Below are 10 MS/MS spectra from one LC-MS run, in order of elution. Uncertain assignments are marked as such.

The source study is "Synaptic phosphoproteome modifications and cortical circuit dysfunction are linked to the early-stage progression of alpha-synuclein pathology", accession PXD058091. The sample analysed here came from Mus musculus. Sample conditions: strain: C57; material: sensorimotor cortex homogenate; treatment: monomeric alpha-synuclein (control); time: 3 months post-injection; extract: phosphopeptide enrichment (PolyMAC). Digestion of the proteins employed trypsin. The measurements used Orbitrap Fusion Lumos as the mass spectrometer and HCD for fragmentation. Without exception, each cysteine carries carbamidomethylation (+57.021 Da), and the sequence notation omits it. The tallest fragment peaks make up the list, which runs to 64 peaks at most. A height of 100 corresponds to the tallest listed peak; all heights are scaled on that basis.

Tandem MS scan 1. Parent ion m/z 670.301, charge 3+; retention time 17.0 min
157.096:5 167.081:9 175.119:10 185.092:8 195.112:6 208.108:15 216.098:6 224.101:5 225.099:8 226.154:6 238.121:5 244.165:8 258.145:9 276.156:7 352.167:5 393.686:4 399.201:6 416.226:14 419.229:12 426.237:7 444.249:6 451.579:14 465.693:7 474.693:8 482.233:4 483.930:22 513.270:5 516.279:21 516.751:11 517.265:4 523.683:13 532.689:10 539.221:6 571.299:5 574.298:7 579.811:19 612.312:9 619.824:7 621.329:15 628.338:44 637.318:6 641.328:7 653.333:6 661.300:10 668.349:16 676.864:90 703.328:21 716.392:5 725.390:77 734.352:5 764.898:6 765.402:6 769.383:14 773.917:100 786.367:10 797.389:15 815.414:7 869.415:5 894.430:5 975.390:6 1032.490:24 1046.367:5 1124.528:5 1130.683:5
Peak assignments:
276.156 → y2+
703.328 → y7+
352.167 → y7++
426.237 → b4+
513.270 → b5+
641.328 → b6+
769.383 → b7+
258.145 → y2-H2O+
786.367 → y8-H3PO4+
393.686 → y8-H3PO4++
Best candidate: TPVQSQQPSATT[Phospho]PSGADEK
Est. probability: 0.85
Could also be: something else (confidence 0.15)
Calculated monoisotopic mass: 2007.8786 Da
Backbone bonds with an ion: 6 of 18
Neutral mass: 2007.881 Da
Order taken from the database: T1-Q4, P8-T12, P13-D17, E18-K19

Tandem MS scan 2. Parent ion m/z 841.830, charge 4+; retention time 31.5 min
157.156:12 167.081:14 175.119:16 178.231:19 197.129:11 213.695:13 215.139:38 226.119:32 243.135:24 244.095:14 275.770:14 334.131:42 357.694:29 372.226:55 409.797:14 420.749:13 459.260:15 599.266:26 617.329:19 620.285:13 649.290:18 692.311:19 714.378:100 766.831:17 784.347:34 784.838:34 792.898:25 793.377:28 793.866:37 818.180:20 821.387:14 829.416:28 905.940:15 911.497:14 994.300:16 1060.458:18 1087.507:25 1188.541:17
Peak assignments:
372.226 → y3+
459.260 → y4+
617.329 → y6+
714.378 → y7+
357.694 → y7++
829.416 → y8+
1087.507 → y10+
1188.541 → y11+
243.135 → b2+
215.139 → a2+
Best candidate: ELVGDTGS[Phospho]QEGDNEQPS[Phospho]GSETEEDPSASPQK
Est. probability: 0.25
Could also be: ELVGDT[Phospho]GSQEGDNEQPS[Phospho]GSETEEDPSASPQK (confidence 0.15); ELVGDTGSQEGDNEQPS[Phospho]GS[Phospho]ETEEDPSASPQK (confidence 0.15); ELVGDTGS[Phospho]QEGDNEQPSGS[Phospho]ETEEDPSASPQK (confidence 0.15); something else (confidence 0.30)
The doubt is over which residue is modified.
Neutral mass: 3363.291 Da

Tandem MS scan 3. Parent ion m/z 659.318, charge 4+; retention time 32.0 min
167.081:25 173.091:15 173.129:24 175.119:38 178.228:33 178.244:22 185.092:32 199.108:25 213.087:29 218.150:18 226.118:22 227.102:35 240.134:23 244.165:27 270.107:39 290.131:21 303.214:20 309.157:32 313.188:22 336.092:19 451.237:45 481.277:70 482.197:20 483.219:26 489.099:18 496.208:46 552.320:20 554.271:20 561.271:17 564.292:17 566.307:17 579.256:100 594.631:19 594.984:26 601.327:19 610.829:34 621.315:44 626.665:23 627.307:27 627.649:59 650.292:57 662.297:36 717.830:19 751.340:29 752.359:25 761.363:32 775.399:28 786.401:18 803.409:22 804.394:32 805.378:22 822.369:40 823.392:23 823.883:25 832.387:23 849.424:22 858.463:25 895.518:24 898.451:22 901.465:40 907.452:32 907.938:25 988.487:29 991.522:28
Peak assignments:
244.165 → y2+
482.197 → y4+
579.256 → y5+
290.131 → y5++
650.292 → y6+
751.340 → y7+
270.107 → b3+
496.208 → b5+
822.369 → b8+
313.188 → y3-H3PO4+
481.277 → y5-H3PO4+
552.320 → y6-H3PO4+
849.424 → y17-H2O++
898.451 → y18-NH3++
240.134 → int APA
309.157 → int NPP
Best candidate: GPDPEPTQPGTVKNPPEAATAPAS[Phospho]PK
Est. probability: 0.90
Calculated monoisotopic mass: 2633.2374 Da
Backbone bonds with an ion: 8 of 25
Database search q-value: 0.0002
Neutral mass: 2633.243 Da
Order taken from the database: G1-D3, P4-E5, P6-Q8, P9-A19, A23-S24, P25-K26

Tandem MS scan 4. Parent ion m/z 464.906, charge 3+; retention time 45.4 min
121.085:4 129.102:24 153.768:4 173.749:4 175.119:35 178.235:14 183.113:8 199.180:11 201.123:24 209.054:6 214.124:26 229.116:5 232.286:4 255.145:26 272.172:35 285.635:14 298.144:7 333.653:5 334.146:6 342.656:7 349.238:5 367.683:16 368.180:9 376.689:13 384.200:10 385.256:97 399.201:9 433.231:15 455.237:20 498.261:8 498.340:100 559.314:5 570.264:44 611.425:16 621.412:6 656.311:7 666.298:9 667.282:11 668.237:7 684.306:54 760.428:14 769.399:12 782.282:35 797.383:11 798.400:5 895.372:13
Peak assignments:
175.119 → y1+
272.172 → y2+
385.256 → y3+
498.340 → y4+
611.425 → y5+
668.237 → b6+
782.282 → b7+
895.372 → b8+
255.145 → y2-NH3+
384.200 → b4-H3PO4+
455.237 → b5-H3PO4+
570.264 → b6-H3PO4+
285.635 → b6-H3PO4++
684.306 → b7-H3PO4+
342.656 → b7-H3PO4++
399.201 → b8-H3PO4++
Best candidate: RSAS[Phospho]ADNLILPR
Est. probability: 0.55
Could also be: RS[Phospho]ASADNLILPR (confidence 0.40)
The doubt is over which residue is modified.
Neutral mass: 1391.696 Da

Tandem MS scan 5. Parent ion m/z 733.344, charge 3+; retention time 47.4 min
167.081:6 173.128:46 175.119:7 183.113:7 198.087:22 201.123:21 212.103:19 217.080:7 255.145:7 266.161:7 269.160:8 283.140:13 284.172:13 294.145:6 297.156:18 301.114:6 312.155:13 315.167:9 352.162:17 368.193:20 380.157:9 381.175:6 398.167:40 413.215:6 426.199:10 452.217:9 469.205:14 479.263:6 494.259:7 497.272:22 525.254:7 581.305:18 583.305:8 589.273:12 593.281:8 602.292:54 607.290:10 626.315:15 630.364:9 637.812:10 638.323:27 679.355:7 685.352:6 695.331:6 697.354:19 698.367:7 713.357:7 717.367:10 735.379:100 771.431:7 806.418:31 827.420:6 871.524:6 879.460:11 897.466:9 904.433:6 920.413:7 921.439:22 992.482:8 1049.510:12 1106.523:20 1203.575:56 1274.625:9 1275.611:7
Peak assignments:
284.172 → y2+
413.215 → y3+
581.305 → y5+
638.323 → y6+
735.379 → y7+
368.193 → y7++
806.418 → y8+
921.439 → y9+
992.482 → y10+
1049.510 → y11+
525.254 → y11++
1106.523 → y12+
1203.575 → y13+
602.292 → y13++
1274.625 → y14+
637.812 → y14++
201.123 → b2+
315.167 → b3+
266.161 → y2-H2O+
717.367 → y7-H2O+
452.217 → y9-H2O++
593.281 → y13-H2O++
685.352 → y15-H2O++
183.113 → b2-H2O+
297.156 → b3-H2O+
497.272 → b5-H3PO4+
626.315 → b6-H3PO4+
897.466 → b9-H3PO4+
173.128 → a2+
212.103 → int PGG
217.080 → int ES
283.140 → int APGG
301.114 → int GGAD
398.167 → int PGGAD
469.205 → int PGGADA
589.273 → int PGPAEH
Best candidate: TVNT[Phospho]VESLAPGGADAPGPAEHK
Est. probability: 0.75
Could also be: TVNTVES[Phospho]LAPGGADAPGPAEHK (confidence 0.20)
The doubt is over which residue is modified.
Neutral mass: 2197.010 Da

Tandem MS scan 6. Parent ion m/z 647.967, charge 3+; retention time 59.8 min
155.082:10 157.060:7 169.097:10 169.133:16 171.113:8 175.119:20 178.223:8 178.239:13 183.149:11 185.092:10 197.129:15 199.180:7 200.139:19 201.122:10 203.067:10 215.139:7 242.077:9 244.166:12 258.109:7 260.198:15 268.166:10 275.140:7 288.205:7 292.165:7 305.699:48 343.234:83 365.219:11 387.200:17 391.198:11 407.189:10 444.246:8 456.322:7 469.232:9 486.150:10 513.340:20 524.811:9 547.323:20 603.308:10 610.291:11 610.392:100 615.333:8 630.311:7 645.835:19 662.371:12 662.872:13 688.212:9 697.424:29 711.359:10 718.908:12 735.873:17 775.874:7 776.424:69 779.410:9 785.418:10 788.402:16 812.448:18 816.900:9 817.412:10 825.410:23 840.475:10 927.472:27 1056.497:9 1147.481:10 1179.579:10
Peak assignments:
343.234 → y3+
456.322 → y4+
513.340 → y5+
610.392 → y6+
305.699 → y6++
697.424 → y7+
812.448 → y8+
927.472 → y9+
200.139 → b2+
547.323 → b5+
1147.481 → b11-H3PO4+
268.166 → int PGL
365.219 → int PGLP
Best candidate: AKFSIGS[Phospho]DEDDSPGLPVK
Est. probability: 0.90
Could also be: AKFS[Phospho]IGSDEDDSPGLPVK (confidence 0.05)
The doubt is over which residue is modified.
Calculated monoisotopic mass: 1940.8769 Da
Backbone bonds with an ion: 9 of 17
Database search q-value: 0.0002
Neutral mass: 1940.879 Da
Order taken from the database: A1-K2, F3-I5, G6-E9, P16-K18

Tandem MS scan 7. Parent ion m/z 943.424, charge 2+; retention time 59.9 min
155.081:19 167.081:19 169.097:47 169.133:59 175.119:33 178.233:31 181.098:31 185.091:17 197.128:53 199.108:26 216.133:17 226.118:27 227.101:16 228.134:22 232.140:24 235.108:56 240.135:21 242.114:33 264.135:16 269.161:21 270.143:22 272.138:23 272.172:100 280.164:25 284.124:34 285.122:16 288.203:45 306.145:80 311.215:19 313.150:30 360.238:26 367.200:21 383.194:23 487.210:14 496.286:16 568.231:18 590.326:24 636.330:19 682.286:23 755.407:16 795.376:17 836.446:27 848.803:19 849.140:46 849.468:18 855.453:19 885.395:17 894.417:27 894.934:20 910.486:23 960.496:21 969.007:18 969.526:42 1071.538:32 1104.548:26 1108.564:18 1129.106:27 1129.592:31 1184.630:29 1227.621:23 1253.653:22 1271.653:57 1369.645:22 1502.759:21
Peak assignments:
175.119 → y1+
232.140 → y2+
360.238 → y3+
590.326 → y5+
235.108 → b2+
306.145 → b3+
682.286 → y11-NH3++
1369.645 → y12-H3PO4+
Best candidate: YAALSLS[Phospho]ETS[Phospho]LTEKGR
Est. probability: 0.30
Could also be: YAALSLS[Phospho]ET[Phospho]SLTEKGR (confidence 0.20); YAALS[Phospho]LSETS[Phospho]LTEKGR (confidence 0.10); YAALSLSET[Phospho]S[Phospho]LTEKGR (confidence 0.10); something else (confidence 0.30)
The doubt is over which residue is modified.
Neutral mass: 1884.833 Da

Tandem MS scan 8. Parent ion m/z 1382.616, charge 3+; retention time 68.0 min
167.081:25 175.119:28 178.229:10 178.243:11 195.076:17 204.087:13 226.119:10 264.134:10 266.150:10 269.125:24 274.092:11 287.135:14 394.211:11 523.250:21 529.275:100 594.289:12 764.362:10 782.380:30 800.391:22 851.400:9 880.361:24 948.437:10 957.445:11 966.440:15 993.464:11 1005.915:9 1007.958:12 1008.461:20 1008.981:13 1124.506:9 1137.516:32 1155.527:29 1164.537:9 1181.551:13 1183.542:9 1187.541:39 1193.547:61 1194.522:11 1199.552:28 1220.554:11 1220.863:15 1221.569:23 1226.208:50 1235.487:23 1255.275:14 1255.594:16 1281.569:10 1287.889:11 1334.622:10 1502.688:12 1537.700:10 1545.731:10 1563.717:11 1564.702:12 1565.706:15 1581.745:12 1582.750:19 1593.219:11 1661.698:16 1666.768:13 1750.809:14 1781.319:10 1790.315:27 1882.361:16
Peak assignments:
175.119 → y1+
529.275 → y4+
880.361 → y7+
1235.487 → y10+
1661.698 → y14+
1005.915 → y17++
287.135 → b3+
993.464 → b10+
782.380 → y7-H3PO4+
1137.516 → y10-H3PO4+
1563.717 → y14-H3PO4+
269.125 → b3-H2O+
266.150 → int PPA
394.211 → int PPAQ
523.250 → int PPAQE
594.289 → int PPAQEA
Best candidate: ASQPSPPAQEAGYSTLAQSYTPDHPSELPEEPSS[Phospho]PQER
Est. probability: 0.45
Could also be: ASQPSPPAQEAGYSTLAQSYTPDHPSELPEEPS[Phospho]SPQER (confidence 0.15); something else (confidence 0.40)
The doubt is over which residue is modified.
Neutral mass: 4144.826 Da

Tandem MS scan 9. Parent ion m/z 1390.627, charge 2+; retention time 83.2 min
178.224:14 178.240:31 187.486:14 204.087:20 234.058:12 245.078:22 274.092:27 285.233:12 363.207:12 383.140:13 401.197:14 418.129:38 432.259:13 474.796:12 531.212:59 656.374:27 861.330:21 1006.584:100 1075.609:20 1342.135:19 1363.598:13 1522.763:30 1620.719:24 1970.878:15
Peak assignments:
656.374 → y6+
1006.584 → y9+
418.129 → b3+
531.212 → b4+
861.330 → b7+
1075.609 → y10-H3PO4+
1522.763 → y15-H3PO4+
245.078 → int ED
Best candidate: [Acetyl]-MEDIDQSSLVSSSADS[Phospho]PPRPPPAFK
Est. probability: 0.90
Calculated monoisotopic mass: 2779.2412 Da
Backbone bonds with an ion: 5 of 24
Neutral mass: 2779.239 Da
Order taken from the database: M1-D3, D5-S7, S8-S16, P17-R19, P20-K25

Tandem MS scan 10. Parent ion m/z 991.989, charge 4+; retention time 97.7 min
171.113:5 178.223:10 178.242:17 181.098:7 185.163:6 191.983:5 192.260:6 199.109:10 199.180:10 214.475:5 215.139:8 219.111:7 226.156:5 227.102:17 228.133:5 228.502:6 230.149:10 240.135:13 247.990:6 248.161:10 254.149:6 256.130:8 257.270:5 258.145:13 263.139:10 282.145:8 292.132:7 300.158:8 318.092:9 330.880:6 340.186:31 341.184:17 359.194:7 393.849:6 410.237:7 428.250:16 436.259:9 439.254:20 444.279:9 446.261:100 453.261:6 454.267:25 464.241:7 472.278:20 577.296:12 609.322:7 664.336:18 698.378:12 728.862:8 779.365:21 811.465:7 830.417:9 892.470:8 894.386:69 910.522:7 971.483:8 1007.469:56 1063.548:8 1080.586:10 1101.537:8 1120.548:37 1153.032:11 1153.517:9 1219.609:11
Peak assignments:
248.161 → y2+
446.261 → y4+
577.296 → y5+
664.336 → y6+
779.365 → y7+
894.386 → y8+
1007.469 → y9+
1120.548 → y10+
1219.609 → y11+
171.113 → b2+
258.145 → b3+
472.278 → b5+
698.378 → b7+
811.465 → b8+
910.522 → b9+
428.250 → y4-H2O+
240.135 → b3-H2O+
454.267 → b5-H2O+
1080.586 → b11-H2O+
230.149 → a3+
444.279 → a5+
181.098 → int TP-H2O
199.109 → int TP
215.139 → int LT
227.102 → int PE
228.133 → int LN
282.145 → int PTT-H2O
300.158 → int PTT
318.092 → int DDS
340.186 → int PEI
359.194 → int GSLT
439.254 → int PEIV
Best candidate: LGSLTPEIVSTPSS[Phospho]PEEEDKSILNAAVLIDDSMPTTK
Est. probability: 0.40
Could also be: LGSLTPEIVST[Phospho]PSSPEEEDKSILNAAVLIDDSMPTTK (confidence 0.20); LGSLTPEIVS[Phospho]TPSSPEEEDKSILNAAVLIDDSMPTTK (confidence 0.10); LGSLTPEIVSTPS[Phospho]SPEEEDKSILNAAVLIDDSMPTTK (confidence 0.10); something else (confidence 0.20)
The doubt is over which residue is modified.
Neutral mass: 3963.927 Da